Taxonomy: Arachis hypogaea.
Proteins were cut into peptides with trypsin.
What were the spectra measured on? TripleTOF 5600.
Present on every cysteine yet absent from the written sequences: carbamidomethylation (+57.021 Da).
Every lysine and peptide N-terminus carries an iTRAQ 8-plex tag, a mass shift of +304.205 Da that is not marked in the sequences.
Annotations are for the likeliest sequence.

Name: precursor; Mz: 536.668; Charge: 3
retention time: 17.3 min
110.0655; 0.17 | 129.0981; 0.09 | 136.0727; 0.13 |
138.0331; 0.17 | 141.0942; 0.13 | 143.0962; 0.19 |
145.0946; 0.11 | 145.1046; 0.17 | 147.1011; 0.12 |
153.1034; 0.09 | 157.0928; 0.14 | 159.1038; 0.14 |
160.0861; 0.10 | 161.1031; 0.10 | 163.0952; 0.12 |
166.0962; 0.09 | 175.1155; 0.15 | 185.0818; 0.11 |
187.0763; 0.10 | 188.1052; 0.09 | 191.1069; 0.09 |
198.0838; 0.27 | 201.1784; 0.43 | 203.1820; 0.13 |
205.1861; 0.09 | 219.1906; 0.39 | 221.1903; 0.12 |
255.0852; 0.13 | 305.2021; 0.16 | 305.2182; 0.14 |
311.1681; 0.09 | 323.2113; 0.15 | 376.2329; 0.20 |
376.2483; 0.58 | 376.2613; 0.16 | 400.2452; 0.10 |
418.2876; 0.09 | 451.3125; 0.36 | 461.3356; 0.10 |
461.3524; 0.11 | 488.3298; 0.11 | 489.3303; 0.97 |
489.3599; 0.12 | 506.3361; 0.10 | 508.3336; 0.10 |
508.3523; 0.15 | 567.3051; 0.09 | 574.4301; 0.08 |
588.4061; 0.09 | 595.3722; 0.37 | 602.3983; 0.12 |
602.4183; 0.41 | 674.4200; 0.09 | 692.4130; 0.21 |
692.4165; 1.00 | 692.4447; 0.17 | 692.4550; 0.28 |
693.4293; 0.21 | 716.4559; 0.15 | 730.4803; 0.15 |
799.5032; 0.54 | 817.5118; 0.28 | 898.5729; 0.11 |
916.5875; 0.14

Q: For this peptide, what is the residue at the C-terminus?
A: K = lysine.

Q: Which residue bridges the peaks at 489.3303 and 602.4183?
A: Here the gap is 113.0880, a match for leucine or isoleucine (L/I) with its residue mass of 113.0841.

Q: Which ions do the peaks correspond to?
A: y1+ +K = 451.31 | y2+ +G = 508.33 | y3+ +S = 595.37 | y4+ +P = 692.42 | b1+ +A = 376.25 | b2+ +L = 489.33 | b3+ +L = 602.42 | b4+ +Q = 730.48 | b5+ +S = 817.51 | b6+ +V = 916.59 | y4-H2O+ = 674.42 | b5-H2O+ = 799.50 | b6-H2O+ = 898.57 | a2+ = 461.34 | a3+ = 574.43

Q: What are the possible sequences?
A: ALLQSVPSGK, 99%

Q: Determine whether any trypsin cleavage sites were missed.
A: No missed sites.

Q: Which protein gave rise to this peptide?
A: peptidylprolyl isomerase (Ahy_B08g089978, A0A444XZ95), residues 390 to 399; it is shared, with other genes numbering 1.

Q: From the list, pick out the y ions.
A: y1, y2, y3 and y4.

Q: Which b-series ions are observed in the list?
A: b1, b2, b3, b4, b5 and b6.